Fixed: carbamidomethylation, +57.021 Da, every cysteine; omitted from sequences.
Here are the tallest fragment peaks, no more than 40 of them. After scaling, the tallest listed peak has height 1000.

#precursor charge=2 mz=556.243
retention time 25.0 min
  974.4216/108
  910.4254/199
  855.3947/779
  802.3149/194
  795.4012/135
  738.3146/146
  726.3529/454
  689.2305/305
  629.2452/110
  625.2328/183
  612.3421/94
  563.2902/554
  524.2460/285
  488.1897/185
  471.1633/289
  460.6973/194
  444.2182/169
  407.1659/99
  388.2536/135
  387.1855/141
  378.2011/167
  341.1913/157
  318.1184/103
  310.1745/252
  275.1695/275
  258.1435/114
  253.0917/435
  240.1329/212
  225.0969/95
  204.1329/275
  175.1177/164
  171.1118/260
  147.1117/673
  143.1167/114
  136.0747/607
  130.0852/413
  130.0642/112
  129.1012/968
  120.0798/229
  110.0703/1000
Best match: HDM(ox)AW(diox)IYK
ID confidence: 0.90
Alternative assignments: n/a
Modifications: oxidation on M3 and dioxidation on W5; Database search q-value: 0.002; Taxon: Flavobacterium johnsoniae; Neutral mass: 1110.471 Da; Residues whose order the peaks leave open: M3-A4
Fragment annotation: 110.0703 H immonium | 129.1012 y1-H2O | 130.0852 y1-NH3 | 136.0747 Y immonium | 147.1117 y1 | 225.0969 a2 | 253.0917 b2 | 310.1745 y2 | 407.1659 b4-CH4SO | 471.1633 b4 | 524.2460 prec-CH4SO++ | 625.2328 b5-CH4SO | 689.2305 b5 | 738.3146 b6-CH4SO | 795.4012 y6-CH4SO | 802.3149 b6 | 910.4254 y7-CH4SO | 974.4216 y7

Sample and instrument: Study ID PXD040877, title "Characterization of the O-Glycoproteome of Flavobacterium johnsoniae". Sample species: Flavobacterium johnsoniae UW101. Sample conditions: strain: UW101; material: soluble fraction; extract: SDS-PAGE gel bands, trypsin digest. The enzyme used for digestion was trypsin. The measurements were made on Orbitrap Fusion Lumos.